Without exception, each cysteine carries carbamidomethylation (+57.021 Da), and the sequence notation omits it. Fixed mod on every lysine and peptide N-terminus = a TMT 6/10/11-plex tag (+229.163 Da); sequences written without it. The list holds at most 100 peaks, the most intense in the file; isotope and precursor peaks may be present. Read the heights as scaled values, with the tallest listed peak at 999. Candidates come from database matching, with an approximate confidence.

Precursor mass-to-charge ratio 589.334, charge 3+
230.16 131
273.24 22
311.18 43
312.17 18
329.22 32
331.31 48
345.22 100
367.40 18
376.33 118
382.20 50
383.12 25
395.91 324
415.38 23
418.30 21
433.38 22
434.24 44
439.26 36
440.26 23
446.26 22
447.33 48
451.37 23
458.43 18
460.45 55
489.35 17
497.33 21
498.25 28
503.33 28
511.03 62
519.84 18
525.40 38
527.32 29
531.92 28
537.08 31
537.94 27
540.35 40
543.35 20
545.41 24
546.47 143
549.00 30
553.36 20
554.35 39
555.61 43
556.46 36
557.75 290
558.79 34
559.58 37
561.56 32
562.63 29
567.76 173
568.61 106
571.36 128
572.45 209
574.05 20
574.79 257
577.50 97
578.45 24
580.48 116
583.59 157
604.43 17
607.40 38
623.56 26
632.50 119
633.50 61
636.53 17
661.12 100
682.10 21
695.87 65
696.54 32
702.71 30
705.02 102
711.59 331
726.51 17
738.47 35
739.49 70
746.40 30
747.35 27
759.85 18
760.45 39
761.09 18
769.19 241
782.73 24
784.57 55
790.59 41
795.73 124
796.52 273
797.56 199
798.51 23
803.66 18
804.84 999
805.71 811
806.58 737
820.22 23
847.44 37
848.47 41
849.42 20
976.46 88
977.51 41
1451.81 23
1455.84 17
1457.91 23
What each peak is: {"376.33": "y1 +K", "790.59": "y3 +GK", "395.91": "y3++", "511.03": "y5++ +TE", "567.76": "y6++ +N", "661.12": "y8++ +GE", "711.59": "y9++ +T", "345.22": "b1 +D", "446.26": "b2 +T", "503.33": "b3 +G", "746.40": "b5 +EN", "847.44": "b6 +T", "976.46": "b7 +E", "695.87": "b9++ +GK", "418.30": "a2", "632.50": "y7++ or b4", "583.59": "precursor-H2O+++", "977.51": "b7 isotope"}
Candidate: DTGENTEGKK [99%]
PTMs: only the fixed ones
Chemical formula: C66[13C]12H131N16[15N]3O26
Monoisotopic mass: 1764.9826 Da
Intensity explained: 21%
Cleavages seen: 8 of 9
Taxon: Mus musculus

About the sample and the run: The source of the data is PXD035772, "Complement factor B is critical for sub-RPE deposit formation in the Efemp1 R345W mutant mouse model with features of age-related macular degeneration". In terms of species, the sample is from Mus musculus. Enzyme used for proteolysis: trypsin. Spectra were recorded on Orbitrap Fusion Lumos using CID fragmentation. The fragment scans are low resolution (about ±0.5 m/z).